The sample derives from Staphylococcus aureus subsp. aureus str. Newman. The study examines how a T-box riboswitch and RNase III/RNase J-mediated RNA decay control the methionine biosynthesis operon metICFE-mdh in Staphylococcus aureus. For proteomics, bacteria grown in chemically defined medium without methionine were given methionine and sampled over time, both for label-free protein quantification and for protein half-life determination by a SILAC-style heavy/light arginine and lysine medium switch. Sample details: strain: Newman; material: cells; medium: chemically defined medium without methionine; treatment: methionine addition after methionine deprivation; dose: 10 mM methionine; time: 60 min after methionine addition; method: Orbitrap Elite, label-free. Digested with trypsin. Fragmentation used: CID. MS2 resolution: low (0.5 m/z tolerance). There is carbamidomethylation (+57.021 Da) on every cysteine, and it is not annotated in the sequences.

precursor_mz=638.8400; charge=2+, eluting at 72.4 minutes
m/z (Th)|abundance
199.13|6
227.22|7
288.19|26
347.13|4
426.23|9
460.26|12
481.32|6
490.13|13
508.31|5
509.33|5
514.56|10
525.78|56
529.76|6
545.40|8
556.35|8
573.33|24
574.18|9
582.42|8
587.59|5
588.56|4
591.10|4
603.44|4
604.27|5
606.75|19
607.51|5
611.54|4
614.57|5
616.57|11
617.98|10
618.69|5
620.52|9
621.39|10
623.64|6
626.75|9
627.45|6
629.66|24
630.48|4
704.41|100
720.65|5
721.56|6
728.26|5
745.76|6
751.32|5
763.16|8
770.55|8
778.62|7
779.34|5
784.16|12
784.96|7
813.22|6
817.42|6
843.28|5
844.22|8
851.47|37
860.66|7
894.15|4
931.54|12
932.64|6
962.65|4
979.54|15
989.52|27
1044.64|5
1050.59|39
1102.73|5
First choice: LIAQM[+15.9949]PFGDIR, probability 99%
Modified residues: oxidation on M5 | Chemical formula: C57H93N15O16S | Calculated mass: 1275.6645 Da | Precursor error: +0.7 ppm | Intensity explained: 59% | Cleavages seen: 8 of 10 | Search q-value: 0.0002 | Species: Staphylococcus aureus
Marked peaks: 199.13 = a2 | 227.22 = b2 | 288.19 = y2 | 426.23 = b4 or y7²⁺ | 460.26 = y4 | 490.13 = y8²⁺ | 525.78 = y9²⁺ | 556.35 = b5-NH3 | 573.33 = b5 | 574.18 = b5+i | 582.42 = y10²⁺ | 629.66 = prec-H2O²⁺ | 704.41 = y6 | 817.42 = b7 | 851.47 = y7 | 979.54 = y8 | 989.52 = b9 | 1050.59 = y9 | 1102.73 = b10